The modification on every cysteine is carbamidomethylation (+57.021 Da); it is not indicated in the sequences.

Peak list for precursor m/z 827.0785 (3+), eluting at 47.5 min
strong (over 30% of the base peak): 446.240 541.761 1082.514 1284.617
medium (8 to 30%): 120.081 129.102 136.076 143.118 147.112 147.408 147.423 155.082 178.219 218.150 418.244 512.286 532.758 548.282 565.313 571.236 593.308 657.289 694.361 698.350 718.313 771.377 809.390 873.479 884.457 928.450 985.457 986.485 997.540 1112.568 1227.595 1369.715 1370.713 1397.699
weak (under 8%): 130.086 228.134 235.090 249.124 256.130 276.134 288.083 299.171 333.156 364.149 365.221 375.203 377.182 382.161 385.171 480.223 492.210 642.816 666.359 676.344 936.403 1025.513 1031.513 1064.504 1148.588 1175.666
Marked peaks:
147.112: y_1
218.150: y_2
365.221: y_3
512.286: y_4
698.350: y_6
928.450: y_8
985.457: y_9
1082.514: y_10
541.761: y_10(2+)
771.377: b_6
884.457: b_7
997.540: b_8
1112.568: b_9
1227.595: b_10
1284.617: b_11
642.816: b_11(2+)
1397.699: b_12
129.102: y_1-H2O
130.086: y_1-NH3
809.390: y_7-H2O
1064.504: y_10-H2O
532.758: y_10-H2O(2+)
377.182: b_6-H2O(2+)
548.282: b_9-NH3(2+)
143.118: a_2
1369.715: a_12
155.082: internal-PG
256.130: internal-PGT
288.083: internal-DDG
385.171: internal-PGTE
571.236: internal-PGTEGE
120.081: imm. F
1370.713: a_12+i
Likeliest peptide: VAERWELLDDGIPGTEGEFFAK
P(correct): 0.99
Precursor error: +2.8 ppm; Intensity explained: 67%; Bonds covered: 14 of 21; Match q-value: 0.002; Neutral mass: 2478.214 Da

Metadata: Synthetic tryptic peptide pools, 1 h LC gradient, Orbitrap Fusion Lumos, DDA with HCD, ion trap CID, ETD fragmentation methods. Sample conditions: run type: standard; material: synthetic tryptic peptide pool. The peptide ions were fragmented by HCD. Source: synthetic peptides.